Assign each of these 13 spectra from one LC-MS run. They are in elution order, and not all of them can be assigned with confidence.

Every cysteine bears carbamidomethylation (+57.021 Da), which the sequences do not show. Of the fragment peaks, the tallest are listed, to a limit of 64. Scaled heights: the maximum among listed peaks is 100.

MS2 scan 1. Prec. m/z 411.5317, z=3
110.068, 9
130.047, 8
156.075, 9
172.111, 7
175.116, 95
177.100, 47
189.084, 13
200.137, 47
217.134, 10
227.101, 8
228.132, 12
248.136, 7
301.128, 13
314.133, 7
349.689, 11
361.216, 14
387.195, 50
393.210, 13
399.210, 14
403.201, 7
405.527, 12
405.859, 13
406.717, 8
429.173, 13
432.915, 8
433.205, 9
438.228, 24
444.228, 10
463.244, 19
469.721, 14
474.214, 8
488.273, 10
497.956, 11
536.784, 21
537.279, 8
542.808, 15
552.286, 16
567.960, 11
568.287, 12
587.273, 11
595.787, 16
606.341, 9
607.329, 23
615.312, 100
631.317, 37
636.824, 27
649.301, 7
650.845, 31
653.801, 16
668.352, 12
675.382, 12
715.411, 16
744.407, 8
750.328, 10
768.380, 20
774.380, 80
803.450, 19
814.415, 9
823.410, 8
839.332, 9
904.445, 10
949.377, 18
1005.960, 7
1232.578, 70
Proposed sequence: CPYHSNLSVR 90%
Interpreted peaks: 110.068 immonium H | 172.111 y3-H2O²⁺ | 175.116 y1 | 361.216 y3 | 405.527 p-H2O³⁺ | 405.859 p-NH3³⁺ | 406.717 y7²⁺ | 536.784 y9²⁺ | 675.382 y6 | 1232.578 p

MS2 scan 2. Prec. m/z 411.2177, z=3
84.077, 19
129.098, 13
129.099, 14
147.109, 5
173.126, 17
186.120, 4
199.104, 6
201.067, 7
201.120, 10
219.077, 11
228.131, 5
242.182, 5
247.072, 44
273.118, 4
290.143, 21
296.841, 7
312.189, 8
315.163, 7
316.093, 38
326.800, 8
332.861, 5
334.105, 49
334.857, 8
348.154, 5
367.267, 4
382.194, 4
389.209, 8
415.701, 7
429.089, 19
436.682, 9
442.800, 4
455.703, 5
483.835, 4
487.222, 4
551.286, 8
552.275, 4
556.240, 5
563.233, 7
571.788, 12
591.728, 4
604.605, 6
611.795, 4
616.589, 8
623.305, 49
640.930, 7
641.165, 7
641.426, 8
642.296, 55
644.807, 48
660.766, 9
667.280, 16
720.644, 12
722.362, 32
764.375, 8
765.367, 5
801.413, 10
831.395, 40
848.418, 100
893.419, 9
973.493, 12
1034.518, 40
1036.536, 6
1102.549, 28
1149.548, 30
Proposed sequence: KLPENNFVDR 90%
Interpreted peaks: 242.182 b2 | 273.118 y2-NH3 | 290.143 y2 | 389.209 y3 | 487.222 y8-NH3²⁺ | 552.275 y9²⁺ | 764.375 y6 | 893.419 y7

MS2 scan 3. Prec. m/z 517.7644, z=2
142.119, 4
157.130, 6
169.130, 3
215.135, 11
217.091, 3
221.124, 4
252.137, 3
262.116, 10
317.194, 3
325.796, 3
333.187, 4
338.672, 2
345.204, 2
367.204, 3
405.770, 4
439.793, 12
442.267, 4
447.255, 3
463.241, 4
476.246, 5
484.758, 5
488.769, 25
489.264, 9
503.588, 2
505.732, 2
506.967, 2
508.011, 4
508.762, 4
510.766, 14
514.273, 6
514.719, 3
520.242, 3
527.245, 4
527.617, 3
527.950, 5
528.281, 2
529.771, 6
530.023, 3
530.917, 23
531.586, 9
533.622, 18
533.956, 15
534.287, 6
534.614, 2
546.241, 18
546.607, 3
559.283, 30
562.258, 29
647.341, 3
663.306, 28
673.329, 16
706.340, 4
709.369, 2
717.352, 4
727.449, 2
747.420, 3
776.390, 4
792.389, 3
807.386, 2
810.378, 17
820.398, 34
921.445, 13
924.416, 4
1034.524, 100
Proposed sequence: ITFNPETGR 99%
Interpreted peaks: 215.135 b2 | 333.187 y3 | 476.246 b4 | 508.762 p-H2O²⁺ | 559.283 y5 | 673.329 y6 | 820.398 y7 | 921.445 y8 | 1034.524 p

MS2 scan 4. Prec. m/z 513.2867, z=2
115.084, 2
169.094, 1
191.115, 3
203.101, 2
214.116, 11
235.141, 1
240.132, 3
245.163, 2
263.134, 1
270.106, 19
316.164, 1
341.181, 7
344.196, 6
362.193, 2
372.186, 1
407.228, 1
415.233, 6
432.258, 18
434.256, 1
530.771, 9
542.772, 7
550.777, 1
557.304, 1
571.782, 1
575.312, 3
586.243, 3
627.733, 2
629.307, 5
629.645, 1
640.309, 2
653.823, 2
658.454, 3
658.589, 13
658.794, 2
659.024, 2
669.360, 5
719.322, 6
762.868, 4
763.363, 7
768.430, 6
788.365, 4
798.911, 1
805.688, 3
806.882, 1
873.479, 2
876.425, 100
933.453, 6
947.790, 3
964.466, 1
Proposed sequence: GTVVYVYPK 90%
Interpreted peaks: 240.132 b3-H2O | 407.228 y3 | 434.256 y7²⁺ | 669.360 y5 | 768.430 y6

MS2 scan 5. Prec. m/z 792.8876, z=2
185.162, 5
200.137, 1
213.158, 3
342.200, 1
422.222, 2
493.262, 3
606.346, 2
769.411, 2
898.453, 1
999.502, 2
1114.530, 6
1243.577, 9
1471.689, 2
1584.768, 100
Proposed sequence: IVEEDTEYLATSSK 99%
Interpreted peaks: 185.162 a2 | 213.158 b2 | 342.200 b3 | 422.222 y4 | 493.262 y5 | 606.346 y6 | 769.411 y7 | 898.453 y8 | 999.502 y9 | 1114.530 y10 | 1243.577 y11 | 1471.689 y13 | 1584.768 p

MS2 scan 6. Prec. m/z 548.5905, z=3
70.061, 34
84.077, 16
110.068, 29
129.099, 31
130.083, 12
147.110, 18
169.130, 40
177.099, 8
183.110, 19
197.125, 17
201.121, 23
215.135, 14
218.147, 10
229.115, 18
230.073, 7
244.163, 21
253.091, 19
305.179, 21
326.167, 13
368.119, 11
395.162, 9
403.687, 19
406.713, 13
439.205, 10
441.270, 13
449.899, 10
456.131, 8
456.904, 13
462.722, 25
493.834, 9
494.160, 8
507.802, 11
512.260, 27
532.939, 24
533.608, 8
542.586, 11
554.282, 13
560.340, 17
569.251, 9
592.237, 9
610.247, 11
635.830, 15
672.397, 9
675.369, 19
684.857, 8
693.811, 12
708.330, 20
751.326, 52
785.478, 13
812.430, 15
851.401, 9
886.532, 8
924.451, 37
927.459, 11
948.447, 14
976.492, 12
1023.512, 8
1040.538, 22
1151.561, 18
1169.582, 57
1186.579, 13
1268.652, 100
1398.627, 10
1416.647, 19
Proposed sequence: EVDNYVTDFKEER 90%
Interpreted peaks: 201.121 a2 | 229.115 b2 | 403.687 y6-NH3²⁺ | 462.722 y7²⁺ | 512.260 y8²⁺ | 542.586 p-H2O³⁺ | 708.330 y11²⁺ | 924.451 y7 | 1023.512 y8 | 1186.579 y9 | 1398.627 y11-NH3

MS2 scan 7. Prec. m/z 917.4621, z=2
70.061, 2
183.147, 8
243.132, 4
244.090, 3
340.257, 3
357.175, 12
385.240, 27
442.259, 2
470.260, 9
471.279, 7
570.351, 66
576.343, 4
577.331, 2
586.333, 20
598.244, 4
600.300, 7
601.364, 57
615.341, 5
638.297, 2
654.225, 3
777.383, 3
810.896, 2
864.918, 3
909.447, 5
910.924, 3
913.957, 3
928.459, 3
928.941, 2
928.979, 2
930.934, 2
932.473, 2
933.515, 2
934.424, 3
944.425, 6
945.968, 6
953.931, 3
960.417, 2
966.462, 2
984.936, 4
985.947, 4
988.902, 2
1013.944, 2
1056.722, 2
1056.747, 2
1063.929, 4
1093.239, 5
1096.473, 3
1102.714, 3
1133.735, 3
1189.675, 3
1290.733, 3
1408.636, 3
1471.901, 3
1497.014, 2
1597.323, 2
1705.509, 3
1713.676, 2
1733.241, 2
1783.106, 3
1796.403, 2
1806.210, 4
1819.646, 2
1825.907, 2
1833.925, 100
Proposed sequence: GDADNATGLQSAITTSALK 60%; or something unlisted 40%
Interpreted peaks: 244.090 b3 | 586.333 y12-H2O²⁺ | 1189.675 y12 | 1290.733 y13 | 1833.925 p

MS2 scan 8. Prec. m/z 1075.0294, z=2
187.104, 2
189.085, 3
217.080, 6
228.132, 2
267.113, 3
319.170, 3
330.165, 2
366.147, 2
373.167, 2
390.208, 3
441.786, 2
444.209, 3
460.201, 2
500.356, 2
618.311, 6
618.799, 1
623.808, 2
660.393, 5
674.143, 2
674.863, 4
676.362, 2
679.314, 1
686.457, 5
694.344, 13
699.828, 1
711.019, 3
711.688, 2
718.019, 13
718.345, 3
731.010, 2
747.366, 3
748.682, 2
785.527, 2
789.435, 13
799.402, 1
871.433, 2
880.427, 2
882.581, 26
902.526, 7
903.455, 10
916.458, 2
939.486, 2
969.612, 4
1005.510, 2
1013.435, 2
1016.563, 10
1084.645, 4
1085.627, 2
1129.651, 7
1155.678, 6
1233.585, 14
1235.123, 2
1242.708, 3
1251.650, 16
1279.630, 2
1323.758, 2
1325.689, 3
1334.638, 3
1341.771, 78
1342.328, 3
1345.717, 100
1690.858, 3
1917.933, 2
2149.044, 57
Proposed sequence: VEGGGATGGLAFQTGVEEVASGR 90%
Interpreted peaks: 319.170 y3 | 390.208 y4 | 618.311 y6 | 747.366 y7 | 799.402 b10 | 903.455 y9 | 1279.630 y12 | 1917.933 b21 | 2149.044 p

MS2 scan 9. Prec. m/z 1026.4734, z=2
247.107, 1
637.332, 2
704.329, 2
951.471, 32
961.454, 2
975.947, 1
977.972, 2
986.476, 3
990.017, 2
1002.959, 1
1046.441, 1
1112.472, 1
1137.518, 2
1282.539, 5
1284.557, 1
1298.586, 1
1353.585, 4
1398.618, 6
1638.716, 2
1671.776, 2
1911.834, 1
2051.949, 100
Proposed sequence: SINVGDIAPDFEGTTDSGEK 60%; or something unlisted 40%
Interpreted peaks: 1282.539 y12 | 1298.586 b13-NH3 | 1353.585 y13 | 1638.716 y16 | 2051.949 p

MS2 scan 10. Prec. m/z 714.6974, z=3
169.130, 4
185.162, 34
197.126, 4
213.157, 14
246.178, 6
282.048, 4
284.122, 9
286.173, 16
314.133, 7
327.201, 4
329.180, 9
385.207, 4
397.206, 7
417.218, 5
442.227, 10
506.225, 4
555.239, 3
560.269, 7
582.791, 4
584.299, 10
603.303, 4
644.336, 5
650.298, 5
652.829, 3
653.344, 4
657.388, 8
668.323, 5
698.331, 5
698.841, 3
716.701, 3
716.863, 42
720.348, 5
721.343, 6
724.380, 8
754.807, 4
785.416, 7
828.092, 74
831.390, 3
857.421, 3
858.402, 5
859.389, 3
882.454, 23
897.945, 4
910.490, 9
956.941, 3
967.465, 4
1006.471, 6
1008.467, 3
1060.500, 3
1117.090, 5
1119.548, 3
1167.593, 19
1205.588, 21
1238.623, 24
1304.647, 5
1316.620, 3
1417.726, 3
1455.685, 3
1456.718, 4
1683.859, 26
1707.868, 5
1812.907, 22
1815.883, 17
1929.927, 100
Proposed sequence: VINDPGELVSIFHASDSDVK 99%
Interpreted peaks: 185.162 a2 | 213.157 b2 | 246.178 y2 | 284.122 internal-PGE | 327.201 b3 | 397.206 internal-PGEL | 442.227 b4 | 603.303 y11²⁺ | 650.298 y6 | 652.829 y12²⁺ | 721.343 y7 | 858.402 y8 | 956.941 y18-NH3²⁺ | 1205.588 y11 | 1304.647 y12 | 1417.726 y13 | 1815.883 y17 | 1929.927 y18

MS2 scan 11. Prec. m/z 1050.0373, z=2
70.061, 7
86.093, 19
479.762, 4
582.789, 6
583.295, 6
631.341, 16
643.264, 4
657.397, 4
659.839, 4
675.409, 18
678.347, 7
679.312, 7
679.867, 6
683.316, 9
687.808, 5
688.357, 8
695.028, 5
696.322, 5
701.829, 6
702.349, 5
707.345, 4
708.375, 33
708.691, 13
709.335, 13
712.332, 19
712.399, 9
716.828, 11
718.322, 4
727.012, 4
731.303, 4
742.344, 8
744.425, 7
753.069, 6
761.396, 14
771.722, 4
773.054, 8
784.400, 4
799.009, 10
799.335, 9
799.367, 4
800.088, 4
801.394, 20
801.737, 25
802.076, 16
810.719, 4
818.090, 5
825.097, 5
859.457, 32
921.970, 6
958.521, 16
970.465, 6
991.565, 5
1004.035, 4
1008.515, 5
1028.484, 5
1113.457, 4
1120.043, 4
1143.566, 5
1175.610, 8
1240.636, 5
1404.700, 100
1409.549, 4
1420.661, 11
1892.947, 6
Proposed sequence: LDEGPMVTGQLVDLGNAEIK 90%
Interpreted peaks: 631.341 y6 | 643.264 b6 | 742.344 b7 | 744.425 y7 | 859.457 y8 | 958.521 y9 | 1028.484 b10 | 1240.636 b12

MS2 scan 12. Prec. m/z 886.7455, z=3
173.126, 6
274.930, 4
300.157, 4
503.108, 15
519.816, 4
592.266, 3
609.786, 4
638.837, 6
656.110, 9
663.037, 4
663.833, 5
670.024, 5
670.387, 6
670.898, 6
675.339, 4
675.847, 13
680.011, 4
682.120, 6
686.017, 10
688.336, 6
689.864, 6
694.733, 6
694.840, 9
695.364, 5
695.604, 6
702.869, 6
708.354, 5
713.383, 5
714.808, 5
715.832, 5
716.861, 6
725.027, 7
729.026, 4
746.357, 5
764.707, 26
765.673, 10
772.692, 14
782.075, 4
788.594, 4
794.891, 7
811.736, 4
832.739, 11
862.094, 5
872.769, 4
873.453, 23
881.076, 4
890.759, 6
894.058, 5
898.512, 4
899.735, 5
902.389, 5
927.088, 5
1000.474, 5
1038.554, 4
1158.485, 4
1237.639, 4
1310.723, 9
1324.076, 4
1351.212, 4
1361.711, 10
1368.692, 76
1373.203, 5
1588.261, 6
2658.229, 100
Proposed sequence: INKDELDFNELLQNGEYMESEK 60%; or something unlisted 40%
Interpreted peaks: 609.786 b10²⁺ | 695.364 b6-H2O | 713.383 b6 | 881.076 p-NH3³⁺ | 2658.229 p

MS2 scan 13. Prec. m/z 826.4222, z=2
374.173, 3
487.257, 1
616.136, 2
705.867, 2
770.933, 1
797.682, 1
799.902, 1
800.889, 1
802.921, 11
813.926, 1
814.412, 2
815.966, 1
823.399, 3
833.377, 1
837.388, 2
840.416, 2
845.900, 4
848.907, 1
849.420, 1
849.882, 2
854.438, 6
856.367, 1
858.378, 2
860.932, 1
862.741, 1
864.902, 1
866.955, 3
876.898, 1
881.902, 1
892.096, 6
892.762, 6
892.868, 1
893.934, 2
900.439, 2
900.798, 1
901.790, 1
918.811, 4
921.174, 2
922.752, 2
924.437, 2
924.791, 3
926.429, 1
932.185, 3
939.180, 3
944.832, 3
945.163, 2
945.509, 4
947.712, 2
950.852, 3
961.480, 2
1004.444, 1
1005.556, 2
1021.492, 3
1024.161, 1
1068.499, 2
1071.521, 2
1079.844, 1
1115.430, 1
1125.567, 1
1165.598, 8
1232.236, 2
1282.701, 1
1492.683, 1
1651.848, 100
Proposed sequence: LEMICLFGLDALEK 60%; or something unlisted 40%
Interpreted peaks: 374.173 b3 | 487.257 b4 | 1005.556 y9 | 1165.598 y10 | 1651.848 p

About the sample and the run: The specimen is from Cuniculiplasma divulgatum. The study asks how the acidophilic archaeon Cuniculiplasma divulgatum responds to a short cold shock. Triplicate exponential cultures grown at 37 °C were split; one half was placed at 0 °C for 3 h while the other half stayed at 37 °C, and intracellular proteomes were compared by label-free quantification. Sample conditions: strain: S5 (JCM 30642T); material: cells; medium: modified DSMZ medium 88. The protein sample was treated with trypsin for digestion.